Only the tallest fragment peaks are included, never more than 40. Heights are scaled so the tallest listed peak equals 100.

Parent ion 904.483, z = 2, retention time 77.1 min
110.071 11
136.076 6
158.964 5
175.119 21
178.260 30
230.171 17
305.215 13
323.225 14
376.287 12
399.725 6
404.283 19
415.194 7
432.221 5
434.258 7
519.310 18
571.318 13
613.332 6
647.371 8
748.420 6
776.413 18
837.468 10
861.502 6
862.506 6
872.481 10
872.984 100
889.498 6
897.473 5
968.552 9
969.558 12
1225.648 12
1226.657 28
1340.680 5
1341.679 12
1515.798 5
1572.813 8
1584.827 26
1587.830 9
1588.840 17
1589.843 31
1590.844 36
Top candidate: (tmtpro)-VDQEIM(ox)NIIQER (confident)
Mods: a TMTpro tag on the N-terminus and oxidation on M6
Elemental formula: C70[13C]7H131N19[15N]2O26S
Monoisotopic mass: 1806.9470 Da
Matched intensity: 30%
Cleavages seen: 7 of 11
Measured neutral mass: 1806.951 Da
Peak labels:
m/z 175.12: y_1
m/z 404.28: b_1
m/z 776.41: b_4
m/z 519.31: b_2
m/z 305.22: whole tag
m/z 1225.65: y_10-CH4SO
m/z 376.29: a_1
m/z 872.48: b_5-NH3
m/z 968.55: y_8-CH4SO
m/z 647.37: b_3
m/z 415.19: y_3-NH3
m/z 748.42: a_4
m/z 889.50: b_5
m/z 862.51: a_5 isotope
m/z 861.50: a_5
m/z 432.22: y_3
m/z 1340.68: y_11-CH4SO

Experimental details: The sample was taken from Mus musculus. Recorded for this sample: material: heart. The enzyme used for digestion was trypsin. The measurements used Orbitrap Fusion Lumos as the mass spectrometer and HCD for fragmentation.